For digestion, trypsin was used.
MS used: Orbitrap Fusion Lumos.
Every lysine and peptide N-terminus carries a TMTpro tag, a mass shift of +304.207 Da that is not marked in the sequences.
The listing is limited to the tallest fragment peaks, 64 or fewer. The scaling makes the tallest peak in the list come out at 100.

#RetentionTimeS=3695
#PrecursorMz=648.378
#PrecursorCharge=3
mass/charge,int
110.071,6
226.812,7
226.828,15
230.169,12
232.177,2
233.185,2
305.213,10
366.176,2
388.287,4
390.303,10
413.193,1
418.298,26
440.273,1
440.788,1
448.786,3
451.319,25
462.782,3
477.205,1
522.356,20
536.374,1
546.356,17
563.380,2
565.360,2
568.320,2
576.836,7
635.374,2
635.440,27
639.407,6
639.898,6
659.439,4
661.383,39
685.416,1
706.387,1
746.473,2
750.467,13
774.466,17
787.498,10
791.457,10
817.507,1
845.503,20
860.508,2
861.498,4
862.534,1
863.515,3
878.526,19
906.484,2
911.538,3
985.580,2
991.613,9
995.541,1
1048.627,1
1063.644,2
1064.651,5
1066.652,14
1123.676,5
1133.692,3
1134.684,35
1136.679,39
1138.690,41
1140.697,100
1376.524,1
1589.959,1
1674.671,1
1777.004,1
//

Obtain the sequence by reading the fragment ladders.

The neutral mass of the precursor (m/z 648.378, 3+) is 1942.112 Da.

y ladder as read from the C-terminus, with water plus a proton (19.018) as the base:
y1 451.319: +432.301 = K(+304.21)
y2 565.360: +114.041 = N
y4 791.457: +226.097 = a gap that may be E + P (this step gives no order)
y5 906.484: +115.027 = D
Gap from the last y ion to MH+: 1036.64 = a gap (residues unknown)

b-ion ladder, read starting at the N-terminus, from a single proton (1.007):
b1 418.298: +417.291 = L/I with the terminal +304.21
b2 546.356: +128.058 = Q
b3 659.439: +113.083 = L/I
b4 787.498: +128.059 = Q

Across the two ladders, b 787.498 to the complement of y 906.484: 250.14 = a gap that may be H + L/I (this step gives no order)

The steps fix LQLQ[250.14 Da]D[226.097 Da]NK, where a mass stands for residues that they leave open. Mass does not tell L from I, so L stands for either.

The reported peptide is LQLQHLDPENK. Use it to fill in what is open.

HL accounts for the 250.14 gap (calc. 250.143).
PE accounts for the 226.097 gap (calc. 226.095).
Whole peptide: calculated 1942.113 Da, measured 1942.112.

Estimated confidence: 0.99
Labelled peaks:
ion	m/z
H immonium	110.071
cleaved tag	305.213
a1	390.303
b1	418.298
y1	451.319
b5^2+	462.782
b2	546.356
y2	565.360
b7-17^2+	568.320
b7^2+	576.836
b3	659.439
b4	787.498
y4	791.457
y5	906.484